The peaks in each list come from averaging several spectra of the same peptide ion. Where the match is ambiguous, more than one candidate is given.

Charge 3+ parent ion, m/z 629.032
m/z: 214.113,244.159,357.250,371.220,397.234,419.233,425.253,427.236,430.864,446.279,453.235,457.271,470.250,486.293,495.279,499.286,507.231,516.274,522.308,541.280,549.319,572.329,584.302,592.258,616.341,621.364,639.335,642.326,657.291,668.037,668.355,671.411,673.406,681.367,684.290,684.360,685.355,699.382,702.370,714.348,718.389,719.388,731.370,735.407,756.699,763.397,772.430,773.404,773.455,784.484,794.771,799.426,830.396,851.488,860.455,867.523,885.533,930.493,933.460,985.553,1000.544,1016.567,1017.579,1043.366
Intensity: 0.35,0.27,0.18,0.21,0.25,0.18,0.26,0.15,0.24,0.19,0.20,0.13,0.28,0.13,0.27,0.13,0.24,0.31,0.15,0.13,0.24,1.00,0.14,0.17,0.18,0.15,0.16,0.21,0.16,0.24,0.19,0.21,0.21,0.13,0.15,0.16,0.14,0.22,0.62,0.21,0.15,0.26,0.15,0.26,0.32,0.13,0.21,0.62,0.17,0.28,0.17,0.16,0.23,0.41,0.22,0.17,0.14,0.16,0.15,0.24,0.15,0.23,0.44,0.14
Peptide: NVLATLSAVMTIVPALGSK
P(correct): 90%
Modifications: none
Elemental formula: C84H149N21O25S
Residues the ladder does not order: N1-V2, L3-T5, L6-S7, A8-V9, P14-K19
Matched peaks: 214.113 b2 | 371.220 internal LSAV | 457.271 y5-H2O | 499.286 b5 | 549.319 y11-H2O^2 | 572.329 y6 | 671.411 y7 | 681.367 b7-H2O | 699.382 b7 | 735.407 y15-H2O^2 | 784.484 y8 | 851.488 b9-H2O | 867.523 y9-H2O | 885.533 y9 | 1000.544 b10 | 1016.567 y10

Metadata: Source species: Zea mays. Spectra were acquired by CID fragmentation.